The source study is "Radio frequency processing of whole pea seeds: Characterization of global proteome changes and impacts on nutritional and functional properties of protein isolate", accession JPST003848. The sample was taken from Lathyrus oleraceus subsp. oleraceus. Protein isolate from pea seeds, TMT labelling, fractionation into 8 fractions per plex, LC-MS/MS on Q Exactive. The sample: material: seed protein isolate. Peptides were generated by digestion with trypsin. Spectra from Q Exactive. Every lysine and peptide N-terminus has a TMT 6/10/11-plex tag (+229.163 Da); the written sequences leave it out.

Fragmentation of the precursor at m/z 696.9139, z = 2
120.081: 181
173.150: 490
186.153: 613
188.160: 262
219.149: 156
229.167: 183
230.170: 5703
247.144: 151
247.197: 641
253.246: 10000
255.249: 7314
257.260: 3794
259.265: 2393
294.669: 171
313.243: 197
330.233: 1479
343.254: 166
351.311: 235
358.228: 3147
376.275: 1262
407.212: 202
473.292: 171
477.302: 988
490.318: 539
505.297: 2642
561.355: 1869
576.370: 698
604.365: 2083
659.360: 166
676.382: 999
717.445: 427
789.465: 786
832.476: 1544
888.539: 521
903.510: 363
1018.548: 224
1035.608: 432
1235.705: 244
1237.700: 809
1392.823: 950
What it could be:
1. QFVIDANK | very strong
Modifications: only the fixed ones
Precursor mass error: -3.3 ppm
Matched intensity: 49%
Bonds covered: 7 of 7
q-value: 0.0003
Precursor neutral mass: 1391.813 Da
Peak identities:
120.081: 181 [imm F]
173.150: 490 [?]
186.153: 613 [?]
188.160: 262 [?]
219.149: 156 [?]
229.167: 183 [?]
230.170: 5703 [intact tag]
247.144: 151 [?]
247.197: 641 [?]
253.246: 10000 [?]
255.249: 7314 [?]
257.260: 3794 [?]
259.265: 2393 [?]
294.669: 171 [?]
313.243: 197 [?]
330.233: 1479 [a1]
343.254: 166 [?]
351.311: 235 [?]
358.228: 3147 [b1]
376.275: 1262 [y1]
407.212: 202 [?]
473.292: 171 [y2-NH3]
477.302: 988 [a2]
490.318: 539 [y2]
505.297: 2642 [b2]
561.355: 1869 [y3]
576.370: 698 [a3]
604.365: 2083 [b3]
659.360: 166 [y4-NH3]
676.382: 999 [y4]
717.445: 427 [b4]
789.465: 786 [y5]
832.476: 1544 [b5]
888.539: 521 [y6]
903.510: 363 [b6]
1018.548: 224 [?]
1035.608: 432 [y7]
1235.705: 244 [?]
1237.700: 809 [?]
1392.823: 950 [p]